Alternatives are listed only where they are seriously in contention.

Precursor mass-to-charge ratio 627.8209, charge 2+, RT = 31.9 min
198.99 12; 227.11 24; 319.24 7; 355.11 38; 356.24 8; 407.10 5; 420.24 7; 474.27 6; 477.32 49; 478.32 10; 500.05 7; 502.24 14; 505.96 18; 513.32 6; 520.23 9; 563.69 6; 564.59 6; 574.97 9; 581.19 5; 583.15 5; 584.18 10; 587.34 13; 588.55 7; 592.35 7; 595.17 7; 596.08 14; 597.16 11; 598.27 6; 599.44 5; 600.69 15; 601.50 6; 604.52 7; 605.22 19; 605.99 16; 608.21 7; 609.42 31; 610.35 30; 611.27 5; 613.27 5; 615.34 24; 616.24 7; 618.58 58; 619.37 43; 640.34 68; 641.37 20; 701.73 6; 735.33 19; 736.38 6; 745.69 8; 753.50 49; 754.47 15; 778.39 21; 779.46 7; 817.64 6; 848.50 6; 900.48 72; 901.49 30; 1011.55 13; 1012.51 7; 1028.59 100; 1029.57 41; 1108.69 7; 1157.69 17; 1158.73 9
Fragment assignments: 319.24 = y3 +ATK, 420.24 = y4 +T, 477.32 = y5 +G, 640.34 = y6 +Y, 753.50 = y7 +L, 900.48 = y8 +F, 1028.59 = y9 +Q, 1157.69 = y10 +E, 227.11 = b2 +PE, 355.11 = b3 +Q, 502.24 = b4 +F, 615.34 = b5 +L, 778.39 = b6 +Y, 1108.69 = b10, 735.33 = y7-18, 1011.55 = y9-17, 505.96 = y9-18^2, 198.99 = a2, 474.27 = a4, 587.34 = a5, 618.58 = precursor-18^2, 356.24 = b3 M+1, 478.32 = y5 M+1, 616.24 = b5 M+1, 641.37 = y6 M+1, 754.47 = y7 M+1, 779.46 = b6 M+1, 901.49 = y8 M+1, 1012.51 = y9-17 M+1, 1029.57 = y9 M+1, 1158.73 = y10 M+1
Top candidate: PEQFLYGTATK
Probability: 0.99
Formula: C58H87N13O18 | Calculated monoisotopic mass: 1253.6292 Da | Intensity explained: 70% | Bonds covered: 9 of 10 | Organism: Homo sapiens | Precursor neutral mass: 1253.627 Da | Cleavage: one end was not made by the enzyme | Order taken from the database: A9-T10

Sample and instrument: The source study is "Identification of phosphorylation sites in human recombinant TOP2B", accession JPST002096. The sample derives from Homo sapiens. Sample conditions: strain: HEK293 (protein source); material: recombinant deubiquitinated TOP2B protein, gel band; method: nano C18 LC-MS/MS, LTQ-Orbitrap Velos Pro, CID top-10. Peptides were generated by digestion with trypsin. Fragmentation method: CID. Fragments were measured at unit resolution, so match them within 0.5 m/z.